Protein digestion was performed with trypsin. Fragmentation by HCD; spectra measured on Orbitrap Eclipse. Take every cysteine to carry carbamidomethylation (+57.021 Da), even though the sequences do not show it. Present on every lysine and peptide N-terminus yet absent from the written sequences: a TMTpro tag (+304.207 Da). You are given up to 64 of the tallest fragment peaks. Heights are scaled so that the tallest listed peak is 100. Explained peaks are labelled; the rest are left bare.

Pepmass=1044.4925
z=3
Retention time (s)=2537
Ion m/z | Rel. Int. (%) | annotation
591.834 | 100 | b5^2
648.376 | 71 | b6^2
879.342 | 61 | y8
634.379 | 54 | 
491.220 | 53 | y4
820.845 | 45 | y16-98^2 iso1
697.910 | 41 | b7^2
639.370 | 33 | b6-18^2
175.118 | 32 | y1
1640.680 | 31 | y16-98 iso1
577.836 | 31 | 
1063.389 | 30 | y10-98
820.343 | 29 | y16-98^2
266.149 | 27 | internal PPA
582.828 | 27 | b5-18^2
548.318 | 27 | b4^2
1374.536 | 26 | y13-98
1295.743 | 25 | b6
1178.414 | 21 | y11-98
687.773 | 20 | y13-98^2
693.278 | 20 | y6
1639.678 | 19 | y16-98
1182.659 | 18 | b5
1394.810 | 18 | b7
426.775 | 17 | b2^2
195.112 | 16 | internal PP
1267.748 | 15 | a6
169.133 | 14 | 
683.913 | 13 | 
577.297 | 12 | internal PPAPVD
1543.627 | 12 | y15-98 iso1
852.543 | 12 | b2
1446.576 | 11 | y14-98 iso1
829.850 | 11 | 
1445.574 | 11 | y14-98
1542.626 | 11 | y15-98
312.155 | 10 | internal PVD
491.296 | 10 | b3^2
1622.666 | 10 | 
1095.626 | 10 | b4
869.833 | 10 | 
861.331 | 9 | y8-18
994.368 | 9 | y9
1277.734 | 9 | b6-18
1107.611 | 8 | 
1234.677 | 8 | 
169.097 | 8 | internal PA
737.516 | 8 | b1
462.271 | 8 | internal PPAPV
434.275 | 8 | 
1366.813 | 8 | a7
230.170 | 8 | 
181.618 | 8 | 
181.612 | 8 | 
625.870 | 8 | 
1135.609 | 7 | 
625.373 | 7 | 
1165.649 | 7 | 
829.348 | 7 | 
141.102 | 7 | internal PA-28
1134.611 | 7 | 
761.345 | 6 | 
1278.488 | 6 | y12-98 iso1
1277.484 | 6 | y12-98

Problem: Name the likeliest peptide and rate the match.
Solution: KDENSLVPPAPVDS[Phospho]DGESDNSDR
Certainty: 99%

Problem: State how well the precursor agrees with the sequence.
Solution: The calculated m/z is 1044.4936, so the error is -1.0 ppm.

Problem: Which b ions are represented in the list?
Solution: b1, b2, b3, b4, b5, b6 and b7.

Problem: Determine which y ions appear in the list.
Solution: y1, y4, y6, y8 and y9.